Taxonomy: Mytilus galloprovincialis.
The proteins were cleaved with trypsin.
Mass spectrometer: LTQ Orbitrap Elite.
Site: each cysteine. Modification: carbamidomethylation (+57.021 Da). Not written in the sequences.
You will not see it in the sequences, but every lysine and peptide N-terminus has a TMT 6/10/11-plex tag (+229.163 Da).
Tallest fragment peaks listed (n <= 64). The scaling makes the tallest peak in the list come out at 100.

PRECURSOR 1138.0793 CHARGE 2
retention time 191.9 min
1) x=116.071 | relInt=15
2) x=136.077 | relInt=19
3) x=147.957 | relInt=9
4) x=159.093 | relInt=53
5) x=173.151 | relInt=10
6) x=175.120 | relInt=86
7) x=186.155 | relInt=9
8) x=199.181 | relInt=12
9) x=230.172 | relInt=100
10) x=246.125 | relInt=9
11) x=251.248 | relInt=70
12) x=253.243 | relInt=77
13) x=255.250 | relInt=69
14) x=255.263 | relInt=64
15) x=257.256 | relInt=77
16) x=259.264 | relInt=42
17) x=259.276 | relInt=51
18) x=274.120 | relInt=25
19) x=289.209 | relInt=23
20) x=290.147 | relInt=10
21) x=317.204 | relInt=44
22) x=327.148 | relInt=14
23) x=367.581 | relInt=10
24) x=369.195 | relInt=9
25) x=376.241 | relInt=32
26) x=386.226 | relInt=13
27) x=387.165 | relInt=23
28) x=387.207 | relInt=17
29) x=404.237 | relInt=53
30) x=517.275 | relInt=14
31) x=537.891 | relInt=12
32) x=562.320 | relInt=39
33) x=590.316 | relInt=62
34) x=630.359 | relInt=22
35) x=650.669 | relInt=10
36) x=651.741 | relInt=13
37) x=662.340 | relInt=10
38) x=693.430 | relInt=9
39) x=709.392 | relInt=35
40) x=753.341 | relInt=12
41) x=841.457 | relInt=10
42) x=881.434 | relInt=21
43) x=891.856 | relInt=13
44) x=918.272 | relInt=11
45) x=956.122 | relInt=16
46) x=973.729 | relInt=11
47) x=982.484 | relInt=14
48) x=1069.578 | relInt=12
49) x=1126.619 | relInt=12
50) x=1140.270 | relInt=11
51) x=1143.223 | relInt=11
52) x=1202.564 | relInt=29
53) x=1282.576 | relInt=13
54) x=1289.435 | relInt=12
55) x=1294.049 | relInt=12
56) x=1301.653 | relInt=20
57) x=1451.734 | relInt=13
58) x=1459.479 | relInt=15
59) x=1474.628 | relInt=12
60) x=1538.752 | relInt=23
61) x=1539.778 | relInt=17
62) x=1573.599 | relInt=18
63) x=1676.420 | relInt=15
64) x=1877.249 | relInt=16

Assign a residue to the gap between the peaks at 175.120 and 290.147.
Measured gap 115.027 versus residue mass 115.027: a match to aspartate (D).

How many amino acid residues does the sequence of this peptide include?
Residue count: 18.

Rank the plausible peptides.
#1 SSWFSGTYGVASWLINDR	0.99

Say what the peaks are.
136.077 -> imm(Y) | 159.093 -> imm(W) | 175.120 -> y1 | 230.172 -> tag ion | 289.209 -> a1 | 290.147 -> y2 | 317.204 -> b1 | 369.195 -> internal-SWL-18 | 376.241 -> a2 | 386.226 -> b2-18 | 387.165 -> y3-17 | 387.207 -> internal-SWL | 404.237 -> b2 | 517.275 -> y4 | 562.320 -> a3 | 590.316 -> b3 | 630.359 -> y5 | 881.434 -> b6 | 982.484 -> b7 | 1202.564 -> b9 | 1301.653 -> b10 | 1451.734 -> y13 | 1538.752 -> y14

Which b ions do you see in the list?
b1, b2, b3, b6, b7, b9 and b10.

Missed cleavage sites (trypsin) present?
None.

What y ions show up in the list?
y1, y2, y4, y5, y13 and y14.